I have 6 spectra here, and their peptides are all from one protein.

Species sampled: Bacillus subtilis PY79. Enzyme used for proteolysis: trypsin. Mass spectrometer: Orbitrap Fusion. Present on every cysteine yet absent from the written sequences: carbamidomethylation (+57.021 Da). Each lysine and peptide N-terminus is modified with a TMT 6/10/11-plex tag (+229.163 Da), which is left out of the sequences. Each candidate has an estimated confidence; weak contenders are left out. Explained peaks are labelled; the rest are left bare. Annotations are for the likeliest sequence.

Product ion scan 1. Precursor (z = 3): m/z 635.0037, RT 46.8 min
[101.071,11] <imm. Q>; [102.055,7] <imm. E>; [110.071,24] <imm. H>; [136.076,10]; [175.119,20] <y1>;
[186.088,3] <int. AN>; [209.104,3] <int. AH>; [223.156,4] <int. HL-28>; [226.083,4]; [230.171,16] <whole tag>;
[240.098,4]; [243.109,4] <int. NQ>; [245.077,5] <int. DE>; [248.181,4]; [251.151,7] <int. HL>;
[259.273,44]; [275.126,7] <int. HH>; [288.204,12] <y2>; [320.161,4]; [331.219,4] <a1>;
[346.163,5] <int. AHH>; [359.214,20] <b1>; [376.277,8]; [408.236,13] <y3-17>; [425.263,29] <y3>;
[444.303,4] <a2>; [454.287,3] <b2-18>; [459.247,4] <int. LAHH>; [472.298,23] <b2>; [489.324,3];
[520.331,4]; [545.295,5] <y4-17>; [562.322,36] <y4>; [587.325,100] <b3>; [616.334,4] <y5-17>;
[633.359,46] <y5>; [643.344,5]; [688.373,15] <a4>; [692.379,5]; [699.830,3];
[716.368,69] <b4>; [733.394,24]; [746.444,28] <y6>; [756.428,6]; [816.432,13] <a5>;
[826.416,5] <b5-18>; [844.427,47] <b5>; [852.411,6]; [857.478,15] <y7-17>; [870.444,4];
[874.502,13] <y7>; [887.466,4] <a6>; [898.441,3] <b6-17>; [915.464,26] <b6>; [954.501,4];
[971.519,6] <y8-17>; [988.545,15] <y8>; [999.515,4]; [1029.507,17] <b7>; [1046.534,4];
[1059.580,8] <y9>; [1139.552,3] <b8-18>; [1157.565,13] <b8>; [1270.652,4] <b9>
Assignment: ELDEQANQLAHHLR
How sure: almost certain

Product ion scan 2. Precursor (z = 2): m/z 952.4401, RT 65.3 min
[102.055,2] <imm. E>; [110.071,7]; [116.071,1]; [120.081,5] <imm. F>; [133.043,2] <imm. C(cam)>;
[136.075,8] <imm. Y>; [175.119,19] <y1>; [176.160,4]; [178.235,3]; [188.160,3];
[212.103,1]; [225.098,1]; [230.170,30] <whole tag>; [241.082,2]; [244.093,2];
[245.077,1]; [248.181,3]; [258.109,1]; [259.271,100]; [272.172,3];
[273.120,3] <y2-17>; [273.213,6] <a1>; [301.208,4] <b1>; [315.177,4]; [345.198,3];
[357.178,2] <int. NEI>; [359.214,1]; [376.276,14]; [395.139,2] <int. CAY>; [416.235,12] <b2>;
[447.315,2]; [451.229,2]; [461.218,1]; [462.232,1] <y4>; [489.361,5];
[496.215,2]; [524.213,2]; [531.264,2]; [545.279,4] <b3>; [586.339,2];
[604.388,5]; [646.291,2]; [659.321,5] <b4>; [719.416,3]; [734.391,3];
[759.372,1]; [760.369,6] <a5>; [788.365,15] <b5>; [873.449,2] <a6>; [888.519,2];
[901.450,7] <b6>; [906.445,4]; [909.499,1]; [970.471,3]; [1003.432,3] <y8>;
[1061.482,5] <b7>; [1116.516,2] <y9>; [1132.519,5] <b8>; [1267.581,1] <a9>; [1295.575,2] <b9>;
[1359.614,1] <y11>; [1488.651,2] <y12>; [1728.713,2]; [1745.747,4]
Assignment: ADENEICAYFTADR
How sure: almost certain

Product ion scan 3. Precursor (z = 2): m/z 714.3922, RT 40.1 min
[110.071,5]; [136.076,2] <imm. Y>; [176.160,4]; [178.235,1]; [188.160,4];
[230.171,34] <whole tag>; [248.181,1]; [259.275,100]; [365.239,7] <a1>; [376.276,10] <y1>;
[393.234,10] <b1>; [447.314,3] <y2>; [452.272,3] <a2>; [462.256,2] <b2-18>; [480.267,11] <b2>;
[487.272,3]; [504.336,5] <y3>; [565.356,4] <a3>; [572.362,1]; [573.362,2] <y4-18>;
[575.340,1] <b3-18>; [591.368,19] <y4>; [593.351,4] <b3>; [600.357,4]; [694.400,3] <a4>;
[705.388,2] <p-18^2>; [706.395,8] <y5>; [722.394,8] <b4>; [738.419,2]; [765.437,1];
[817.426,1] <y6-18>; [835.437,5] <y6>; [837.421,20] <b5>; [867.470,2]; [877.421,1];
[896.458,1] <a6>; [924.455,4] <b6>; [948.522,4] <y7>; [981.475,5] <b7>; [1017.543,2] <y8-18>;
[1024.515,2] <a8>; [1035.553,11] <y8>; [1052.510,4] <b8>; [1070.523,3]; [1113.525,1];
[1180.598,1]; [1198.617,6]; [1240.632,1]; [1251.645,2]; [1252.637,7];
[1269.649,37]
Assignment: YSLEDSGAK
How sure: almost certain

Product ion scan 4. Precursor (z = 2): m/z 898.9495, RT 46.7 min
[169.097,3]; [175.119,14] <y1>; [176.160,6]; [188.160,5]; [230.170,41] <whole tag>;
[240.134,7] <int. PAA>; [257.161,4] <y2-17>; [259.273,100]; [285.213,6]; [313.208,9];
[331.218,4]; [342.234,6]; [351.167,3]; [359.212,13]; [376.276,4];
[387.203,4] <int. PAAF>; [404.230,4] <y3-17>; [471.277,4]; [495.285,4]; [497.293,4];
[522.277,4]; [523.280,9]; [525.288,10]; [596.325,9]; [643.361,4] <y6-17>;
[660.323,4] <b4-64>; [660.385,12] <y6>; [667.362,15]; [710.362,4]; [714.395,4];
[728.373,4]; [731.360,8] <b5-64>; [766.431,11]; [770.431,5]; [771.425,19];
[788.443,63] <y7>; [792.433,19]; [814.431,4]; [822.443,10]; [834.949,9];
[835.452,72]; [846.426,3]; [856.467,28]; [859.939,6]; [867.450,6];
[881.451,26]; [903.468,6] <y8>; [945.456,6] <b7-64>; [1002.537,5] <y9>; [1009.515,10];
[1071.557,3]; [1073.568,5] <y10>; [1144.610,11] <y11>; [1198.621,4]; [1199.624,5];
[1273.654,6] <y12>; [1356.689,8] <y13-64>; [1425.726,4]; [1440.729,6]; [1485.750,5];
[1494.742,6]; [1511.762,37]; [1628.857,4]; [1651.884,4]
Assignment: M[Oxidation]M[Oxidation]EAAVDQPAAFVR
How sure: almost certain

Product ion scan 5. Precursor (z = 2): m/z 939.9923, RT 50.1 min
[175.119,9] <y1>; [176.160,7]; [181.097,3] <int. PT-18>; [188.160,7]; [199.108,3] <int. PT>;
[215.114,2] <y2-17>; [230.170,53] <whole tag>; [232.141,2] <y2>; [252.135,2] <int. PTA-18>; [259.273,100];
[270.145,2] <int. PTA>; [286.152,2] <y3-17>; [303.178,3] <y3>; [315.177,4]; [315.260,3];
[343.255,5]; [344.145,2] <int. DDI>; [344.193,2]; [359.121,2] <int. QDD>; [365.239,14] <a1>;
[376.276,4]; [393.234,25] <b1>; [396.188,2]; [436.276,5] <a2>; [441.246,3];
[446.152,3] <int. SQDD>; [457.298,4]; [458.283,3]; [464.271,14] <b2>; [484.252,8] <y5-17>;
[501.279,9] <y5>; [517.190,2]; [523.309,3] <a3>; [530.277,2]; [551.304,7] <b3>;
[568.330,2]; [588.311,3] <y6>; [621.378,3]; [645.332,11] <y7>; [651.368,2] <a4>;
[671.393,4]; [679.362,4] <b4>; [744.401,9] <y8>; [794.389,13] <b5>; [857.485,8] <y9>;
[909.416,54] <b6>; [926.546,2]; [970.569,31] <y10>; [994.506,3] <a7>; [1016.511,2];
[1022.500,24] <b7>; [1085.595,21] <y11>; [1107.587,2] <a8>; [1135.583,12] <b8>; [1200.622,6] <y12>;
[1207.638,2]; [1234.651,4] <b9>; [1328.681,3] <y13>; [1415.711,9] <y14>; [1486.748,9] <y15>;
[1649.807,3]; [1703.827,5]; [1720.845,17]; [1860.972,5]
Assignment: YASQDDIIVGSPTAGR
How sure: almost certain

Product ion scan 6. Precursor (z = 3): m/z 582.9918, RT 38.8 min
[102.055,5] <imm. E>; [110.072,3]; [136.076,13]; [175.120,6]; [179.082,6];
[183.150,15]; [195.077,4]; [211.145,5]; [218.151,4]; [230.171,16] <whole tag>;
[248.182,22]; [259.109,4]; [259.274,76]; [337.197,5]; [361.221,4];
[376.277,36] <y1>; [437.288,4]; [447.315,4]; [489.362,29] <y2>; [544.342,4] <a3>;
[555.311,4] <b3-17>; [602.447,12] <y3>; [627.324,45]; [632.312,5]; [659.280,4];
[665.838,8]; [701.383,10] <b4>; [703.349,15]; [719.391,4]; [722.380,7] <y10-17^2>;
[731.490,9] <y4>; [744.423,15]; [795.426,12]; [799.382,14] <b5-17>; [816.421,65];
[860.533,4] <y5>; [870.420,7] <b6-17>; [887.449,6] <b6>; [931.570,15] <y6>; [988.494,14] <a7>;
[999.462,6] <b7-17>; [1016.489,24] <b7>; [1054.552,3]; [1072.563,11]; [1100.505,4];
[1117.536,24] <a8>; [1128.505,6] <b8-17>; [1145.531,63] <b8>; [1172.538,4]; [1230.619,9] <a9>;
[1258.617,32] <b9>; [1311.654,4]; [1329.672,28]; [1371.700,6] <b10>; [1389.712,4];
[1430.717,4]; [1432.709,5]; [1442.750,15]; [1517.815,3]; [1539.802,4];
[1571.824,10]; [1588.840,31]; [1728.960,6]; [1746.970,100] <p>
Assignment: GREEDAEEIIK
How sure: almost certain

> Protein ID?
Surfactin synthase subunit 2 (srfAB, Q04747).